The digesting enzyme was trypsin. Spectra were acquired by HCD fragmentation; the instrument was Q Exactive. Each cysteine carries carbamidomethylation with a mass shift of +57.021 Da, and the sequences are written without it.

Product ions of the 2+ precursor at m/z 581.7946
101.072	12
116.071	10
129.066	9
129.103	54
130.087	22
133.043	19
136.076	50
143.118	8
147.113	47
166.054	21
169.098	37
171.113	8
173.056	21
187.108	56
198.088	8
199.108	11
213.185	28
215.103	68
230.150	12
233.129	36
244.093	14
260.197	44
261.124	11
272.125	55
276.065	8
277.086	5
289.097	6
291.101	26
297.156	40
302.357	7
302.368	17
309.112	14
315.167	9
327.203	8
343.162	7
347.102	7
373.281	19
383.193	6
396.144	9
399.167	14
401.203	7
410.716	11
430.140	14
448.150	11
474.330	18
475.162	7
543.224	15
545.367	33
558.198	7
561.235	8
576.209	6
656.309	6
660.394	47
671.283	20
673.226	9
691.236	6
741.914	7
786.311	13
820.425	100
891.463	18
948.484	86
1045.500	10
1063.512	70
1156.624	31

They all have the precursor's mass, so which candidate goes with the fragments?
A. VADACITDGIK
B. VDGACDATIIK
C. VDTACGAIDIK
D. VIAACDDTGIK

The answer is VDGACDATIIK, option B.

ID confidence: 99%
Ion assignments: {"y1": 147.11, "y2": 260.20, "y3": 373.28, "y4": 474.33, "y5": 545.37, "y6": 660.39, "y7": 820.43, "y7²⁺": 410.72, "y8": 891.46, "y9": 948.48, "y10": 1063.51, "b2": 215.10, "b3": 272.13, "b4": 343.16, "y1-H2O": 129.10, "y1-NH3": 130.09, "y10-H2O": 1045.50, "a2": 187.11, "a4": 315.17, "GA-CO internal": 101.07, "GA internal": 129.07, "DG internal": 173.06, "DGA internal": 244.09, "CD internal": 276.07, "GAC internal": 289.10, "ACD internal": 347.10, "DATI internal": 401.20, "CDAT internal": 448.15, "imm(C(cam))": 133.04}